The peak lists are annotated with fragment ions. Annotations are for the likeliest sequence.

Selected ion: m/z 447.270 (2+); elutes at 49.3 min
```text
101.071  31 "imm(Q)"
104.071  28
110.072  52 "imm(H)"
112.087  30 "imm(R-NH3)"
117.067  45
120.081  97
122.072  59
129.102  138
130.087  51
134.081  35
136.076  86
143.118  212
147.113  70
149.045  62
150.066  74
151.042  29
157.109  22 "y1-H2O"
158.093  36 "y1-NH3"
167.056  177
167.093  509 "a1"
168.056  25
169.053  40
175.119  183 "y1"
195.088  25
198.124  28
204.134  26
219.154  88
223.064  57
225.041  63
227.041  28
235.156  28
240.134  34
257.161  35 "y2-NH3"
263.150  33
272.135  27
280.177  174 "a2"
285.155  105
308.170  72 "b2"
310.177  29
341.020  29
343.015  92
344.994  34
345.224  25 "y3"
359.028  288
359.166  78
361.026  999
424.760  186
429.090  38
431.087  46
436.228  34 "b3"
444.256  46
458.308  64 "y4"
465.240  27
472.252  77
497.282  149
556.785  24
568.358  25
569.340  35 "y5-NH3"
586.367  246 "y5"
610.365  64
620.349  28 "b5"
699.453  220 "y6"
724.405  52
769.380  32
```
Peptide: H[Carbamidomethyl]LQLAVR
Chance of being right: 75%
Not ruled out: [Carbamidomethyl]-HLQLAVR (15%)
The peaks do not settle the modification site.
From protein: Histone H2A type 2-B (H2AC21, Q8IUE6) | Organism: Homo sapiens

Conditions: Sample from Homo sapiens. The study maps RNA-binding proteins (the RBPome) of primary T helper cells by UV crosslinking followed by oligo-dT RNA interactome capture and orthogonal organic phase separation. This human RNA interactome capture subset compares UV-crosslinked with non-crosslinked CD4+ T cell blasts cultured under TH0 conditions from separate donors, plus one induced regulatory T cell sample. Proteins were cut into peptides with trypsin. Measured on Q Exactive HF (HCD).